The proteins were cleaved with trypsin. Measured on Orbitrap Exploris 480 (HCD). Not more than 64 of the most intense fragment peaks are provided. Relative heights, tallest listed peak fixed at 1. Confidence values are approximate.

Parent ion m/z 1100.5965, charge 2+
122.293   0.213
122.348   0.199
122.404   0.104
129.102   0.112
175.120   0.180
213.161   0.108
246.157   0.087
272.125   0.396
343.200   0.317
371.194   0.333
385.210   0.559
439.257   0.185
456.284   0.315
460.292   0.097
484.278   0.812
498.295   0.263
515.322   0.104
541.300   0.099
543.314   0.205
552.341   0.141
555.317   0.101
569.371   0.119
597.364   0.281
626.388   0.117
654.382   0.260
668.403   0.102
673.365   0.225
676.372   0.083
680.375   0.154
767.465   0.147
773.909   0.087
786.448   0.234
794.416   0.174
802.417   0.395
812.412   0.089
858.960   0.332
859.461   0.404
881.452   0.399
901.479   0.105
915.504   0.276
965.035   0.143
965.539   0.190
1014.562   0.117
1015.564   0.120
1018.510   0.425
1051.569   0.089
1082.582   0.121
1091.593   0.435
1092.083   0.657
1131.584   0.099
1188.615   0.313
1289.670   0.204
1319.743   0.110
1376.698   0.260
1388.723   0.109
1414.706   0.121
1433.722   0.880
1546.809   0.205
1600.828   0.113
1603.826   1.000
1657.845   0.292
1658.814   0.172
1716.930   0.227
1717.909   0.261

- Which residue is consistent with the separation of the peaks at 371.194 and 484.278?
  The residue mass of leucine or isoleucine (L/I) is 113.084, which matches the gap of 113.084.

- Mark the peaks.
  y(1): 175.12
y(2): 246.16
y(4): 460.29
y(6): 680.38
y(7): 794.42
y(8): 881.45
y(9): 1018.51
y(11): 1188.62
y(12): 1289.67
y(13): 1376.70
y(14): 1433.72
y(15): 1546.81
y(15)^2: 773.91
y(16): 1603.83
y(16)^2: 802.42
y(17)^2: 858.96
y(18)^2: 915.50
y(19)^2: 965.04
b(3): 272.13
b(4): 371.19
b(5): 484.28
b(6): 597.36
b(7): 654.38
b(8): 767.47
b(14): 1319.74
a(2): 129.10
a(4): 343.20
a(5): 456.28
a(6): 569.37
a(7): 626.39
parent-H2O^2: 1091.59
parent-NH3^2: 1092.08
int VL: 213.16
int GDVL: 385.21
y(17)^2 M+1: 859.46
y(19)^2 M+1: 965.54

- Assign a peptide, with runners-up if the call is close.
  VGDVLIGLGSTGLHSNGYTLAR
Match confidence: 0.99
Probably mixed in: KVSEVGPDEMILDIGPATATR, 2+, precursor 1100.07. Ions: b(5) 543.31, y(7) 673.37, y(8) 786.45, y(9) 901.48, y(10) 1014.56